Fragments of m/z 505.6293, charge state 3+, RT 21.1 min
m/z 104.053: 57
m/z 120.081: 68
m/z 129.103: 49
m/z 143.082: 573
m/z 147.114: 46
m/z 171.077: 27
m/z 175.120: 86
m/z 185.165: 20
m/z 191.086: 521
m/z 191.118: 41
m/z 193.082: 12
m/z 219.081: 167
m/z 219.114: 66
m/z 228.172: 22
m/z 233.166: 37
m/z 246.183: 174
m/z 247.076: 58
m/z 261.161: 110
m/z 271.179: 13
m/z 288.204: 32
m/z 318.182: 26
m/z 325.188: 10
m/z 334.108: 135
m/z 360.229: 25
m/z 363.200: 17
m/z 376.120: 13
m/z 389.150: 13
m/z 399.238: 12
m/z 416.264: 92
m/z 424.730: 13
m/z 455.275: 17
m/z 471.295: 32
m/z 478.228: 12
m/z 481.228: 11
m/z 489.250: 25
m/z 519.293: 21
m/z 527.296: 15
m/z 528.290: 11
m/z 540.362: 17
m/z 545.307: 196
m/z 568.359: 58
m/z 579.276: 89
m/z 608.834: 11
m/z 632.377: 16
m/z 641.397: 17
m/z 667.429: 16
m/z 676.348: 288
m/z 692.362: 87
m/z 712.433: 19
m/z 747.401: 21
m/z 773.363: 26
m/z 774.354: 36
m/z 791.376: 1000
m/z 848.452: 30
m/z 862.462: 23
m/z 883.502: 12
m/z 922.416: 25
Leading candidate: RLAGGIVTDITDRK [90%]
Error: +5.6 ppm; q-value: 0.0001; Measured neutral mass: 1513.866 Da
Ion assignments: 147.11: y1 +K, 519.29: y4 +TDR, 632.38: y5 +I, 747.40: y6 +D, 848.45: y7 +T, 424.73: y7^2+, 455.28: b5, 568.36: b6 +I, 667.43: b7 +V, 883.50: b9 +TD, 129.10: y1-18, 191.12: b4-17^2+, 540.36: a6
Apparently also in the isolation window: SMDMEQLR, charge 2, m/z 505.23; its peaks: 175.12: y1, 219.08: b2, 288.20: y2, 334.11: b3, 416.26: y3, 545.31: y4, 676.35: y5, 791.38: y6, 922.42: y7

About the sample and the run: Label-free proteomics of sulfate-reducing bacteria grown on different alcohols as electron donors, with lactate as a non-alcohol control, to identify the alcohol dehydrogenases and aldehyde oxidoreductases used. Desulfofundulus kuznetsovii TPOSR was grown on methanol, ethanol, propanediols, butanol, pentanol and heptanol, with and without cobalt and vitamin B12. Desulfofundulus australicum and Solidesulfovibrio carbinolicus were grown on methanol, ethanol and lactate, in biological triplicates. The sample: material: cells; genotype: wild type; treatment: electron donor: methanol; dose: 20 mM; medium: sulfate basal medium with cobalt and vitamin B12; time: mid-exponential phase. Cleavage enzyme: trypsin. The peptide ions were fragmented by HCD; the mass spectrometer was Orbitrap Exploris 480.